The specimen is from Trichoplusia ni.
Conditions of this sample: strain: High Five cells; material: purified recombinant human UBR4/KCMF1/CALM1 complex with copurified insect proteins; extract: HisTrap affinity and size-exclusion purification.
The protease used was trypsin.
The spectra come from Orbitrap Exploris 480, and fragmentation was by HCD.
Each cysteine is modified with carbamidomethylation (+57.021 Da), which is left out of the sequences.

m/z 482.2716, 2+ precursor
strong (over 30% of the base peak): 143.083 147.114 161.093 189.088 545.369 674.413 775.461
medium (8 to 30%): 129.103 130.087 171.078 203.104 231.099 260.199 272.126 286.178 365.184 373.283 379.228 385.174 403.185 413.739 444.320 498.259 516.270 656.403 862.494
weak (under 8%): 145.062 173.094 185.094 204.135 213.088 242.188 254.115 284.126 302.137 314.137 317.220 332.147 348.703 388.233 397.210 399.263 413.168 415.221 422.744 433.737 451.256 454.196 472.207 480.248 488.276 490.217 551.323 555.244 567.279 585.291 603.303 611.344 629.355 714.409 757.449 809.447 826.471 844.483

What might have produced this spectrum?
TSTETALIK 99%

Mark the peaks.
mz,ion
129.103,y1-H2O
130.087,y1-NH3
147.114,y1
161.093,a2
171.078,b2-H2O
173.094,internal-TA
189.088,b2
203.104,internal-TE-CO
213.088,internal-TE-H2O
231.099,internal-TE
242.188,y2-H2O
260.199,y2
272.126,b3-H2O
284.126,internal-ETA-H2O
286.178,internal-TAL
302.137,internal-ETA
314.137,internal-TET-H2O
332.147,internal-TET
373.283,y3
379.228,y7-H2O++
388.233,y7++
399.263,internal-TALI
403.185,internal-TETA
415.221,internal-ETAL
422.744,y8-H2O++
444.320,y4
545.369,y5
656.403,y6-H2O
674.413,y6
757.449,y7-H2O
775.461,y7
844.483,y8-H2O
862.494,y8